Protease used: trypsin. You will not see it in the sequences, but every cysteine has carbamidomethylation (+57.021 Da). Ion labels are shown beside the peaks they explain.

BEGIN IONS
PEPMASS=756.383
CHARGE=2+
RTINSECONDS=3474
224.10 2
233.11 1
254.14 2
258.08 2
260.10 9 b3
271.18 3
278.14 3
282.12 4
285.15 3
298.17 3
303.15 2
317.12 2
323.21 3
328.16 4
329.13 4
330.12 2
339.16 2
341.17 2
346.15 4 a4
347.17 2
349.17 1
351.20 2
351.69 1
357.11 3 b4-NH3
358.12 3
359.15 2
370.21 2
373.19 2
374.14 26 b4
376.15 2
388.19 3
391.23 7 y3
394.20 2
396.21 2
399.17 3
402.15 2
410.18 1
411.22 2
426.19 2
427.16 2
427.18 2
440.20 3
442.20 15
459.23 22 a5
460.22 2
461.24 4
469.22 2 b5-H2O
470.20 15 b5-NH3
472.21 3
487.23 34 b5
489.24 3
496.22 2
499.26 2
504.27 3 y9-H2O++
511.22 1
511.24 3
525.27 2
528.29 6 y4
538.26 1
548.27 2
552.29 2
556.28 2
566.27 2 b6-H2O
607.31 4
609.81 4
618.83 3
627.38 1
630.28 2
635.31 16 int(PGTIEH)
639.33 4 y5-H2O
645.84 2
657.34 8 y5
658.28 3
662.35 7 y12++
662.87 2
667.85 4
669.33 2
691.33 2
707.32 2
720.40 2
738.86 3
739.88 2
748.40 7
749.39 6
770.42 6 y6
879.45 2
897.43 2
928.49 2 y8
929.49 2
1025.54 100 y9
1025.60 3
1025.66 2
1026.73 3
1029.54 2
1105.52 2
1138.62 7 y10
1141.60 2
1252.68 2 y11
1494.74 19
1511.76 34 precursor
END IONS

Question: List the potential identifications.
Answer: GMANLPGTIEHLMK, almost certain, 99%